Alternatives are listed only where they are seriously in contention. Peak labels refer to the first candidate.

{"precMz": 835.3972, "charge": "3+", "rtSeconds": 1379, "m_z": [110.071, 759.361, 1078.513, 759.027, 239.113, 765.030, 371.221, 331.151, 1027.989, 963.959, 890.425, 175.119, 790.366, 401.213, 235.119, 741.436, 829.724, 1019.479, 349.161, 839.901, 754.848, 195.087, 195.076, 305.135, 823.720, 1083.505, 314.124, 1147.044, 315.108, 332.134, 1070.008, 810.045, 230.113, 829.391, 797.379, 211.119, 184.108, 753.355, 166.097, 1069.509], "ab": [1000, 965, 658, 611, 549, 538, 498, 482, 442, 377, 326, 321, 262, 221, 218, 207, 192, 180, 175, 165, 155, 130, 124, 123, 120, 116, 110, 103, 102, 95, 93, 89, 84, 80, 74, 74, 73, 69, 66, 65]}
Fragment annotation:
y1 +R: 175.119
y3 +PE: 401.213
y6 +ALR: 741.436
y6²⁺: 371.221
y13²⁺: 754.848
y14²⁺ +A: 790.366
y15²⁺ +V: 839.901
y16²⁺ +T: 890.425
y17²⁺ +F: 963.959
y18²⁺ +Q: 1027.989
y19²⁺ +T: 1078.513
y20²⁺ +H: 1147.044
y20³⁺: 765.030
y21³⁺ +P: 797.379
b3 +NPH: 349.161
y18-NH3²⁺: 1019.479
y19-H2O²⁺: 1069.509
y19-NH3²⁺: 1070.008
b2-NH3: 195.076
b3-H2O: 331.151
b3-NH3: 332.134
a2: 184.108
precursor-H2O³⁺: 829.391
precursor-NH3³⁺: 829.724
internal HT-CO: 211.119
internal TQ: 230.113
internal PH: 235.119
internal HT: 239.113
imm H: 110.071
Peptide: NPHTQFTVAGGC(cam)TNYDALRPER
Posterior probability: 99%
Mods: carbamidomethylation on C12
Formula: C106H162N34O35S
Matched intensity: 76%
Backbone bonds with an ion: 12 of 21
From protein: Periplasmic [NiFe] hydrogenase large subunit (DQK91_07035, A0A6P1ZIP9)
Precursor neutral mass: 2503.170 Da
Order taken from the database: G10-D16, A17-R19, P20-E21

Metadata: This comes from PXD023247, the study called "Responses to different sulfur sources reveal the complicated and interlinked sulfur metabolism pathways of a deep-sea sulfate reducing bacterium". Sampled organism(s): Oceanidesulfovibrio marinus. Recorded for this sample: run type: fraction series; strain: CS1; material: cells. Digestion of the proteins employed trypsin. How were the spectra acquired? On Q Exactive Plus, using HCD.